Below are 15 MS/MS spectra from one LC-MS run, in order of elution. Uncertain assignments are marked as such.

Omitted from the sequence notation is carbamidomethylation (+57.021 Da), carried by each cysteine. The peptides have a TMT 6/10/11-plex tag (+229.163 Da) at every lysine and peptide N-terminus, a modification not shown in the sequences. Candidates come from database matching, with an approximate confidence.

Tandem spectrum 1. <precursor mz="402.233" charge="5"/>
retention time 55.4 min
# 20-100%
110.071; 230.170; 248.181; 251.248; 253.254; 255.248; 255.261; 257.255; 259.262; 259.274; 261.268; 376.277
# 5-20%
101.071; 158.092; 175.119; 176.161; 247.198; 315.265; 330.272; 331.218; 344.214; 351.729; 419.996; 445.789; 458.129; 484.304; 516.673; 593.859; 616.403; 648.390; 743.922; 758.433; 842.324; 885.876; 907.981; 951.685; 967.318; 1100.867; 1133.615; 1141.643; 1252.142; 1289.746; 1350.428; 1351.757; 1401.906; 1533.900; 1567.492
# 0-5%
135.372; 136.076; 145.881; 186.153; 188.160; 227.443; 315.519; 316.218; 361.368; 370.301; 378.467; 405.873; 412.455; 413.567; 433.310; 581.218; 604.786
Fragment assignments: none
Rank 1: no peptide assigned

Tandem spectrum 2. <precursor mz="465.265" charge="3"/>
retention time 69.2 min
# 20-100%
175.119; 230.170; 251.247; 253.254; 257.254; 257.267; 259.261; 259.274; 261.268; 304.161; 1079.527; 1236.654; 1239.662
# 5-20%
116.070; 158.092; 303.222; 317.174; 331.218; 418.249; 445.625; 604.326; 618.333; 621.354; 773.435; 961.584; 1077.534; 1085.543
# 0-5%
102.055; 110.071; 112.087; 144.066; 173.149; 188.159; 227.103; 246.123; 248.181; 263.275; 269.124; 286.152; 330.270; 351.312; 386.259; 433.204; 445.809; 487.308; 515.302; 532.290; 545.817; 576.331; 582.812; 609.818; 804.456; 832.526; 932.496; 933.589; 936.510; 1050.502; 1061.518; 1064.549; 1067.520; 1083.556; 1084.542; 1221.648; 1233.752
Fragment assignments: 175.119 = y1 | 304.161 = y2 | 433.204 = y3 | 532.290 = y6²⁺ | 331.218 = b1 | 418.249 = b2 | 604.326 = b3 | 961.584 = b4 | 545.817 = b5²⁺ | 158.092 = y1-NH3 | 286.152 = y2-H2O | 773.435 = y4-NH3 | 303.222 = a1 | 576.331 = a3 | 933.589 = a4 | 102.055 = E immonium | 112.087 = R-NH3 immonium | 230.170 = tag ion
Rank 1: TSWKEER
Reliability: probable, 90%
Could also be: none in contention
Chemical formula: C56[13C]8H102N14[15N]2O18
Cleavages seen: 6 of 6
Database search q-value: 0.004
Order taken from the database: none

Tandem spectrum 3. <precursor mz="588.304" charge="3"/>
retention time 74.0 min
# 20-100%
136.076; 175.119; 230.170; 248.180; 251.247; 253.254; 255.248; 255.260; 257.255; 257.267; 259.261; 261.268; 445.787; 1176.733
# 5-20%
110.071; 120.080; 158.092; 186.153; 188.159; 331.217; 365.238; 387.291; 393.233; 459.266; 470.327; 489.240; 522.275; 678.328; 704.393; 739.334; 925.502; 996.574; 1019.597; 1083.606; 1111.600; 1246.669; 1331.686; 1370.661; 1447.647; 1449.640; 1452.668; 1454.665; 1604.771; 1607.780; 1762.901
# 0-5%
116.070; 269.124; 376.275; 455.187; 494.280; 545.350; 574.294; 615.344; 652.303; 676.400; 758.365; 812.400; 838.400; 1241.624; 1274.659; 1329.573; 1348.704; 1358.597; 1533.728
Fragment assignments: none
Rank 1: no confident match

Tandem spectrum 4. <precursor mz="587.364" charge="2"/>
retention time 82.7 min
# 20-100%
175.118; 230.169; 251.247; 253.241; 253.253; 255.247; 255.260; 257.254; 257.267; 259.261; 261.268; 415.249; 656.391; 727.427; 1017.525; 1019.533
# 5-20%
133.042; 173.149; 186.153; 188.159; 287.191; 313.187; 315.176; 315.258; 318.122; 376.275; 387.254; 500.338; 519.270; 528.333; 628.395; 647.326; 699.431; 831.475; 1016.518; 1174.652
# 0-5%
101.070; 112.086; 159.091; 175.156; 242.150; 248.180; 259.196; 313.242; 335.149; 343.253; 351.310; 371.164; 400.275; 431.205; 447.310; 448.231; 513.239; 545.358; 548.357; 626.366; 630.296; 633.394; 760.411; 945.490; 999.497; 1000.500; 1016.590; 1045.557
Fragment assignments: 376.275 = y1 | 447.310 = y2 | 548.357 = y3 | 831.475 = y6 | 343.253 = b1 | 400.275 = b2 | 626.366 = b4 | 315.258 = a1 | 230.169 = tag ion
Rank 1: LGPETAK
Reliability: likely, 65%
Could also be: none in contention
Probably co-isolated: GQLQALCR/2 at m/z 587.83, with 175.118 = y1 | 335.149 = y2 | 415.249 = b2 | 448.231 = y3 | 519.270 = y4 | 528.333 = b3 | 647.326 = y5 | 656.391 = b4 | 727.427 = b5 | 760.411 = y6

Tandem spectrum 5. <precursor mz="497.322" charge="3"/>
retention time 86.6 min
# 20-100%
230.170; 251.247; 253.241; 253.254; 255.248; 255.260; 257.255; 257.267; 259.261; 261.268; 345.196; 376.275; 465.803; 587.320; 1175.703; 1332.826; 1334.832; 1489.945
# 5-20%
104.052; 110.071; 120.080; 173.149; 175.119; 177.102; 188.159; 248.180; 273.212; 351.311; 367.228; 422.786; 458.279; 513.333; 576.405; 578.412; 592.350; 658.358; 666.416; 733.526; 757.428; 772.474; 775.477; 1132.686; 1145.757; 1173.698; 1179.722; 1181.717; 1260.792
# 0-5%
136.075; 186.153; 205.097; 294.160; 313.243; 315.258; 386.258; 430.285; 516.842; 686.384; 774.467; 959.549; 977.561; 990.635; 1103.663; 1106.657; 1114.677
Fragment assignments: 376.275 = y1 | 733.526 = y2 | 516.842 = y5²⁺ | 1145.757 = y6 | 345.196 = b1 | 458.279 = b2 | 587.320 = b3 | 658.358 = b4 | 757.428 = b5 | 1114.677 = b6 | 430.285 = a2 | 1489.945 = prec | 230.170 = tag ion
Rank 1: DLEAVKK
Reliability: likely, 80%
Could also be: DLVEAKK [unlikely, 5%]

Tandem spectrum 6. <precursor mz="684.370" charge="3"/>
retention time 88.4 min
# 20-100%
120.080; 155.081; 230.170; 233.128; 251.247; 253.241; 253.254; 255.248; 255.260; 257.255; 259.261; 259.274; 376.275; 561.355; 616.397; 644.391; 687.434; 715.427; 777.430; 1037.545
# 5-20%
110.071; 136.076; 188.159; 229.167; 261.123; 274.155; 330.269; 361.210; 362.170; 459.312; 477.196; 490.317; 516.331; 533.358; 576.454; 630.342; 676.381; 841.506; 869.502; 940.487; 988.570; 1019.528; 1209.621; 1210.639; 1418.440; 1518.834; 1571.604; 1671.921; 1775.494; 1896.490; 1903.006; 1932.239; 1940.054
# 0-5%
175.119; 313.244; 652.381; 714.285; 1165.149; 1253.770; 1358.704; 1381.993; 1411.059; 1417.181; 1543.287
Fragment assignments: none
Rank 1: unassigned

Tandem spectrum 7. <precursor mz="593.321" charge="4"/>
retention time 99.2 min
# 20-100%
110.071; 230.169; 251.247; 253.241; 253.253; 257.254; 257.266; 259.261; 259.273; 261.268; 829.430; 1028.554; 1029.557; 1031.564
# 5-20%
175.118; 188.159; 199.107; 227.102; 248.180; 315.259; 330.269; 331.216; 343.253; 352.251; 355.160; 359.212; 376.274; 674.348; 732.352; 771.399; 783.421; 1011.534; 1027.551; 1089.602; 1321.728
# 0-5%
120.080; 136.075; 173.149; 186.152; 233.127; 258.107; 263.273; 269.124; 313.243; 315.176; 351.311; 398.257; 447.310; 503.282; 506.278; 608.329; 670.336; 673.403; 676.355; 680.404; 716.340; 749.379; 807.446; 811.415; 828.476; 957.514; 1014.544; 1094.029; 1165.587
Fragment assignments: 175.118 = y1 | 674.348 = y5 | 771.399 = y6 | 343.253 = b1 | 503.282 = b2 | 732.352 = b5 | 1089.602 = b6 | 315.259 = a1 | 110.071 = H immonium | 136.075 = Y immonium | 230.169 = tag ion
Rank 1: ICGGDKPYLHPEQLER
Reliability: likely, 70%
Could also be: none in contention

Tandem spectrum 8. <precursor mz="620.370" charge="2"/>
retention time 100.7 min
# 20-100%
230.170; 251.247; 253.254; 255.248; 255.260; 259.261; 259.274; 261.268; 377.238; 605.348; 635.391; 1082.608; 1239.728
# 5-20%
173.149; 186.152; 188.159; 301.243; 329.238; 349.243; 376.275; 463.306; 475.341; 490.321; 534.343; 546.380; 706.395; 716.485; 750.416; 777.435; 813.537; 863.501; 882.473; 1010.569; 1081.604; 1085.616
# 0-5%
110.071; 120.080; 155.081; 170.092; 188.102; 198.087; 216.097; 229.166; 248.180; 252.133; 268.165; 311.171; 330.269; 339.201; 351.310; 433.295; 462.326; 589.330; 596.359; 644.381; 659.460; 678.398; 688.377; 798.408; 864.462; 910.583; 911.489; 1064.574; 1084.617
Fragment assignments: 376.275 = y1 | 463.306 = y2 | 534.343 = y3 | 635.391 = y4 | 750.416 = y5 | 863.501 = y6 | 377.238 = b1 | 490.321 = b2 | 605.348 = b3 | 706.395 = b4 | 777.435 = b5 | 864.462 = b6 | 349.243 = a1 | 462.326 = a2 | 678.398 = a4 | 1239.728 = prec | 120.080 = F immonium | 230.170 = tag ion
Rank 1: FIDTASK
Reliability: probable, 90%
Could also be: none in contention
Chemical formula: C51[13C]8H96N10[15N]2O16
Cleavages seen: 6 of 6
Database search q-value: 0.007
Species: Mytilus galloprovincialis
Order taken from the database: none

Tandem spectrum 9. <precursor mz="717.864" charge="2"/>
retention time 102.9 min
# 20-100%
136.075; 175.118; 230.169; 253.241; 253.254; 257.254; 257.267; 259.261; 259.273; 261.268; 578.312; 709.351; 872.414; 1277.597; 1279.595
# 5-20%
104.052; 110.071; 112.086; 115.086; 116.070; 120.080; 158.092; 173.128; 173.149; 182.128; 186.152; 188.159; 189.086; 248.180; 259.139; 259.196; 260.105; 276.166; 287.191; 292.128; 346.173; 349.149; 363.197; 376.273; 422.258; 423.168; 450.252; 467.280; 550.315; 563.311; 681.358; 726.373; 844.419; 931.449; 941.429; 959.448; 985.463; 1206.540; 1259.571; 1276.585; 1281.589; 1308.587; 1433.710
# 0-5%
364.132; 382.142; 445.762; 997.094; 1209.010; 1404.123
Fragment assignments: 175.118 = y1 | 985.463 = y7 | 287.191 = b1 | 450.252 = b2 | 578.312 = b3 | 158.092 = y1-NH3 | 259.196 = a1 | 422.258 = a2 | 550.315 = a3 | 709.351 = prec-NH3²⁺ | 110.071 = H immonium | 112.086 = R-NH3 immonium | 136.075 = Y immonium | 230.169 = tag ion
Rank 1: GYQHTQCRR
Reliability: unlikely, 25%
Could also be: none in contention

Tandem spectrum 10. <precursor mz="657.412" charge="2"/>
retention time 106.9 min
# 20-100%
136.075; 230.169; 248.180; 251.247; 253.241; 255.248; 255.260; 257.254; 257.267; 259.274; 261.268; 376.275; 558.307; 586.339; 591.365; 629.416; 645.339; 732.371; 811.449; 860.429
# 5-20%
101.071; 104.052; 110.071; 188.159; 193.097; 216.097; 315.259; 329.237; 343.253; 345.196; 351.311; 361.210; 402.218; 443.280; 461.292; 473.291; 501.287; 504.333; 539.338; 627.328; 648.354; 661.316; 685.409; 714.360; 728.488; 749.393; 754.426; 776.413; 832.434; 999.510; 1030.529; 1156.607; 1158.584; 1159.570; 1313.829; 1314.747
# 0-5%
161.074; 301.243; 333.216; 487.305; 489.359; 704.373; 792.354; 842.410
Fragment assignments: 376.275 = y1 | 629.416 = y4 | 728.488 = y5 | 343.253 = b1 | 586.339 = b3 | 685.409 = b4 | 315.259 = a1 | 101.071 = Q immonium | 230.169 = tag ion
Rank 1: LQDVPGVK
Reliability: possible, 45%
Could also be: none in contention

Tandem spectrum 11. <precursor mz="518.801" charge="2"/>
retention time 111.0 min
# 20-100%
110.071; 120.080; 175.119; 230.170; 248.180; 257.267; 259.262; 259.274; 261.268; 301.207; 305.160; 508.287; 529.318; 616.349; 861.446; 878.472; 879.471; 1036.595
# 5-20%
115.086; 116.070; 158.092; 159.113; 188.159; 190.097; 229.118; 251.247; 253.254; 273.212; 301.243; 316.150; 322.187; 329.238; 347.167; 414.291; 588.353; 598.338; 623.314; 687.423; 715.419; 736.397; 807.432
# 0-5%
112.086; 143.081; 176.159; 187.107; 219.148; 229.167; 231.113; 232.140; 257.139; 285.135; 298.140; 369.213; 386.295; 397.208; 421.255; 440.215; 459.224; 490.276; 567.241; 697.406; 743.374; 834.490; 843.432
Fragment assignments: 175.119 = y1 | 322.187 = y2 | 421.255 = y3 | 508.287 = y4 | 623.314 = y5 | 736.397 = y6 | 301.207 = b1 | 414.291 = b2 | 529.318 = b3 | 616.349 = b4 | 715.419 = b5 | 158.092 = y1-NH3 | 305.160 = y2-NH3 | 490.276 = y4-H2O | 598.338 = b4-H2O | 697.406 = b5-H2O | 273.212 = a1 | 386.295 = a2 | 588.353 = a4 | 687.423 = a5 | 1036.595 = prec | 298.140 = int(LDS-H2O) | 316.150 = int(LDS) | 112.086 = R-NH3 immonium | 120.080 = F immonium | 230.170 = tag ion
Rank 1: ALDSVFR
Reliability: probable, 95%
Could also be: none in contention
Chemical formula: C44[13C]4H78N11[15N]O13
Cleavages seen: 6 of 6
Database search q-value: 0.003
Species: Mytilus galloprovincialis
Order taken from the database: none

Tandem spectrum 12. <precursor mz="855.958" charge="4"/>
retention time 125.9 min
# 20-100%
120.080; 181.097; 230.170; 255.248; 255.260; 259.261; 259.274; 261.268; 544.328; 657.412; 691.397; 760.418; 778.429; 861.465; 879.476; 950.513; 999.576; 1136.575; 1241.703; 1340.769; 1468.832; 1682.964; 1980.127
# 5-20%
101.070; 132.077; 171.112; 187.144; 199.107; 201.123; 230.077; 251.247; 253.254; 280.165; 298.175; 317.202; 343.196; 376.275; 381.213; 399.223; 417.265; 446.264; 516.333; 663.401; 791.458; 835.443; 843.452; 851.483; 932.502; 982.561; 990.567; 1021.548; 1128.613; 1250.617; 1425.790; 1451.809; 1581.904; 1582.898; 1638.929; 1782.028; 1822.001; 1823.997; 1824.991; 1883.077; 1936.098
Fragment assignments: 760.418 = y6 | 932.502 = y16²⁺ | 835.443 = y21³⁺ | 544.328 = b3 | 657.412 = b4 | 1822.001 = b13 | 343.196 = y3-H2O | 516.333 = a3 | 851.483 = prec-H2O⁴⁺ | 101.070 = Q immonium | 230.170 = tag ion
Rank 1: LNSIIM[Oxidation]ENRQLTYQGQLSVLNGWRIQT
Reliability: unlikely, 25%
Could also be: none in contention

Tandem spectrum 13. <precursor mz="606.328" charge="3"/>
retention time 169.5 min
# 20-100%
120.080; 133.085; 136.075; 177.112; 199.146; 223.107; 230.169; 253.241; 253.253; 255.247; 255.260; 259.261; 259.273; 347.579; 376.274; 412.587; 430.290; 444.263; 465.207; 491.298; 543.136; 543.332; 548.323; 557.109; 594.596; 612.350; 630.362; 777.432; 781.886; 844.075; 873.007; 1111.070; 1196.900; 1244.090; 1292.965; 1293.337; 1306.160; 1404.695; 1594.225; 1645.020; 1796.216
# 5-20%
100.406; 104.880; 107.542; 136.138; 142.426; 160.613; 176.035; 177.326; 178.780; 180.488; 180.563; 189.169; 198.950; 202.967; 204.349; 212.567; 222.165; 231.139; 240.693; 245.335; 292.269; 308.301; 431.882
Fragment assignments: 376.274 = y1 | 491.298 = y2 | 548.323 = y3 | 444.263 = b2 | 543.332 = b3 | 630.362 = b4 | 777.432 = b5 | 612.350 = b4-H2O | 120.080 = F immonium | 136.075 = Y immonium | 230.169 = tag ion
Rank 1: DVVSFLESYGDK
Reliability: probable, 95%
Could also be: none in contention
Chemical formula: C77[13C]8H131N15[15N]2O26
Cleavages seen: 7 of 11
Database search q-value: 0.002
Species: Mytilus galloprovincialis
Order taken from the database: D1-V2, L6-Y9

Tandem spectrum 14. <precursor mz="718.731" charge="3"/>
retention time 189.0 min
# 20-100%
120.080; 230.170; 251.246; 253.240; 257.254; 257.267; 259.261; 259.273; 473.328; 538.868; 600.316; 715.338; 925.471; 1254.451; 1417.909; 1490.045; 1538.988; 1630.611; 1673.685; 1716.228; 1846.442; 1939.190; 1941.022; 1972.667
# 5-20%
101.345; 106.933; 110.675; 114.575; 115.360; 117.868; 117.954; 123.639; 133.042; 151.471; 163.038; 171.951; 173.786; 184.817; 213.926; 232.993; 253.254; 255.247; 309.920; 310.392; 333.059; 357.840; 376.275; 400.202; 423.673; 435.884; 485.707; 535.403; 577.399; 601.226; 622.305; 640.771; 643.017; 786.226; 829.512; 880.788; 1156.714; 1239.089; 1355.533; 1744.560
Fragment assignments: none
Rank 1: unassigned

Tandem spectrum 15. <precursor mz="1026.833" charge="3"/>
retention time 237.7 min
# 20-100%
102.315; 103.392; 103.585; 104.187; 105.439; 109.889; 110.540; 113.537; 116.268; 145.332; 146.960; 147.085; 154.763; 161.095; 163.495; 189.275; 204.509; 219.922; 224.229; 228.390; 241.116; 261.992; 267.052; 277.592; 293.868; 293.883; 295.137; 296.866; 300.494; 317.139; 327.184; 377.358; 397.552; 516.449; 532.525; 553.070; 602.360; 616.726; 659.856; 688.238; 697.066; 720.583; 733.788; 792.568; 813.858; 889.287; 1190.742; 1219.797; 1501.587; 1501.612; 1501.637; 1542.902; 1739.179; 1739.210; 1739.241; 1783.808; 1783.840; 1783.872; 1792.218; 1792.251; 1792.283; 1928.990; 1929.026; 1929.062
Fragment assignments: 602.360 = b3
Rank 1: QFPTGIVSCVGDSYDMWRVCDK
Reliability: possible, 50%
Could also be: STSSQKSQPAASDDTYDHMDHRR [unlikely, 10%]

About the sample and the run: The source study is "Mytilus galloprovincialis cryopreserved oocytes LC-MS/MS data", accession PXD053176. Sample species: Mytilus galloprovincialis. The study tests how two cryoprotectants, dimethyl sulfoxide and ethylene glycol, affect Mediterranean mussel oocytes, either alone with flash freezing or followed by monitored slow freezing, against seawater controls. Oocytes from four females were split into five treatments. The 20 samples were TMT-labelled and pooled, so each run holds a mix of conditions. Protein extraction, acetone precipitation, TCEP reduction, iodoacetamide alkylation, trypsin digestion, TMT10plex labelling, multiplexing and pre-fractionation into 8 fractions; LC-ESI-MS/MS on an LTQ Orbitrap Elite. Digestion protease: trypsin. The measurements were made on LTQ Orbitrap Elite.